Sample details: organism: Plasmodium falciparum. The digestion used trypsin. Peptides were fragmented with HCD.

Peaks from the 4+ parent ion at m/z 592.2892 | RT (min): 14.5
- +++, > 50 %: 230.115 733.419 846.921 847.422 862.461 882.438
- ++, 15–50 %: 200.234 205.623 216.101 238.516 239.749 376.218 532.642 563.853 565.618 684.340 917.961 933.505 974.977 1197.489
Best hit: TGASTNAATNKGQC[Carbamidomethyl]AAEGATKGATK
Probability correct: 0.90
Formula: C93H160N32O38S
Backbone bonds with an ion: 9 of 24
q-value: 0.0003
Ions assigned: {"230.12": "b3", "376.22": "y4", "733.42": "y8", "846.92": "y17 2+", "847.42": "y17 2+ iso1", "862.46": "y9", "882.44": "y18 2+", "917.96": "y19 2+", "933.51": "y10", "974.98": "y20 2+"}